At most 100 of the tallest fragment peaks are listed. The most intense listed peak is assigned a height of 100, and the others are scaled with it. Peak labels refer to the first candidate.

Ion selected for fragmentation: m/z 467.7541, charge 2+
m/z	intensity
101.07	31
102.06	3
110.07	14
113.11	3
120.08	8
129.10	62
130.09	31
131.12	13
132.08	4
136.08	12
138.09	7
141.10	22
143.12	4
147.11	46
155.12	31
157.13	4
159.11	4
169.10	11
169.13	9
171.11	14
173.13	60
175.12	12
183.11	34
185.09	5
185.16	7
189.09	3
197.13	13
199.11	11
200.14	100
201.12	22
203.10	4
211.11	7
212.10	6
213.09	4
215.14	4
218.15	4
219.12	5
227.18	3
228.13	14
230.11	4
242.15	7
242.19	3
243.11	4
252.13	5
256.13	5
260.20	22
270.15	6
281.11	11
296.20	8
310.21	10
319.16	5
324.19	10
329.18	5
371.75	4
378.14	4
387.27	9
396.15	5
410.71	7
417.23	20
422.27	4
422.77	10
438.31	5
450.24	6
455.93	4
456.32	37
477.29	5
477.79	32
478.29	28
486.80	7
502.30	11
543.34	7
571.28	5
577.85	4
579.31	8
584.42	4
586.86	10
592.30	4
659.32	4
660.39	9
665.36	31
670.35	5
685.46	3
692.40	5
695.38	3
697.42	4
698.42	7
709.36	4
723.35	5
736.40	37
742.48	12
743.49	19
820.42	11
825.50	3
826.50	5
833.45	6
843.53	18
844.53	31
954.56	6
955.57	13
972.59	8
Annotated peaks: {"imm. Y": 136.08, "a(2)": 171.11, "y(1)": 175.12, "b(2)": 199.11, "a(3)": 242.15, "b(3)-H2O": 252.13, "b(3)": 270.15, "y(3)": 387.27, "y(7)(2+)": 417.23, "y(4)": 502.30, "y(5)": 665.36, "y(6)": 736.40, "y(7)": 833.45}
Putative peptide: TPAYDIVR [0.90]
Mods: none
Molecular formula: C42H67N11O13
Calculated mass: 933.4920 Da
Intensity explained: 15%
Residues whose order the peaks leave open: I6-V7

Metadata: Digestion protease: trypsin. Fragmentation = HCD.